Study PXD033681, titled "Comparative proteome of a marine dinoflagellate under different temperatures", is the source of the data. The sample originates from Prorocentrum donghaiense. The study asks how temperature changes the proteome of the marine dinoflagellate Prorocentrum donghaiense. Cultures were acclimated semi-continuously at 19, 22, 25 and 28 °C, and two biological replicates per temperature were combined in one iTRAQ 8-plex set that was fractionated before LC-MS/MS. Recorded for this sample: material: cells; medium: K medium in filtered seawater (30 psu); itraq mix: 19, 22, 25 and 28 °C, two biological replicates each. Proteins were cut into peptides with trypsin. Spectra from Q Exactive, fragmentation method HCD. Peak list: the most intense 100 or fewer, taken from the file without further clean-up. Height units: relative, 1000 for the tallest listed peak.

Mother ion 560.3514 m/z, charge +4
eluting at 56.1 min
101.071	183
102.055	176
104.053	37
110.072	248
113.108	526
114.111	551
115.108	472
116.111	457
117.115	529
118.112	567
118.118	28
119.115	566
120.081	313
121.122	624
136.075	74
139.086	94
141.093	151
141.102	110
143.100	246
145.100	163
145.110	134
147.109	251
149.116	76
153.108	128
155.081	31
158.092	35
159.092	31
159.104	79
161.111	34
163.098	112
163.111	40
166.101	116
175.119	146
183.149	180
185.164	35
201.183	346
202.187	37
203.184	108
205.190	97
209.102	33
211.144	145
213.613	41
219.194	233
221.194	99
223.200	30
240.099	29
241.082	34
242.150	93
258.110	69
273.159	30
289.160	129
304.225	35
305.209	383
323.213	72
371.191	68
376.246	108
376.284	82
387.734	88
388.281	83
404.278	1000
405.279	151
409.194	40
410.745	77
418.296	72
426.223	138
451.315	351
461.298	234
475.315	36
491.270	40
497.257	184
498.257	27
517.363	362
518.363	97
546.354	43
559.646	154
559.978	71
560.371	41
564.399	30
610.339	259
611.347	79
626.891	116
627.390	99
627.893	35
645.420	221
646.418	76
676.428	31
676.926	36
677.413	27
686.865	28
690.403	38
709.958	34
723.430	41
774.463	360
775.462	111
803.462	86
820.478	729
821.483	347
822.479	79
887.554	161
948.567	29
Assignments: nothing assigned
Assignment: not identified
Precursor neutral mass: 2237.376 Da